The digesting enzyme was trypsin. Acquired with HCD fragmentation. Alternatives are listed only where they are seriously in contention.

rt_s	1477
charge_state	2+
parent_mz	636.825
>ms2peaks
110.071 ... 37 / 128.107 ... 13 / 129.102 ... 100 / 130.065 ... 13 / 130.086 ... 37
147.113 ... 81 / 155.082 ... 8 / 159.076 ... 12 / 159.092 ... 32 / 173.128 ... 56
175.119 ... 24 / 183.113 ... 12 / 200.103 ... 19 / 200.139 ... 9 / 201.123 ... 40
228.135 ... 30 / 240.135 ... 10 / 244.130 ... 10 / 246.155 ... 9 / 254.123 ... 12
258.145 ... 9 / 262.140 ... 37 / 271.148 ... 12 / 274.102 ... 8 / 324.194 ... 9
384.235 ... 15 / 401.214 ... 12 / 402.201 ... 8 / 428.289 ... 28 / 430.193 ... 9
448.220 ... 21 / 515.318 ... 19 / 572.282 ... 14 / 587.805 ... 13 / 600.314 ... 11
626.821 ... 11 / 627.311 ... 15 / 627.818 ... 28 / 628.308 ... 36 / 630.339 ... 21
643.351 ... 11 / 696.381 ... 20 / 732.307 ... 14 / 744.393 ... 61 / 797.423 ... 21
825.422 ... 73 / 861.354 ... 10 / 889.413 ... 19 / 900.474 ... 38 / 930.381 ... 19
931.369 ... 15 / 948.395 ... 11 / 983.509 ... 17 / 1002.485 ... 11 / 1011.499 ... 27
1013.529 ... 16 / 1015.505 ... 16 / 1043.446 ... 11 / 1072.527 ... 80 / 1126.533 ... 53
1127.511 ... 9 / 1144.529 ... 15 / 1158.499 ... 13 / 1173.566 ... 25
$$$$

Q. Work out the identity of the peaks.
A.
129.102: y1-H2O
130.086: y1-NH3
147.113: y1
159.092: imm. W
244.130: y2-H2O
254.123: b2-NH3
262.140: y2
271.148: b2
384.235: b3
448.220: y3
627.818: precursor-H2O++
628.308: precursor-NH3++
696.381: b6
797.423: a7
825.422: b7
889.413: y7
983.509: a8
1002.485: y8
1011.499: b8
1126.533: b9

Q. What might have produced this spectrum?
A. NRLPSQEWDK
Estimated confidence: 0.90

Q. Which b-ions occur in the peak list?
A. b2, b3, b6, b7, b8 and b9.

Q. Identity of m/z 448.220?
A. For m/z 448.220, the assignment is y3: the last 3 residues (WDK), charge 1+.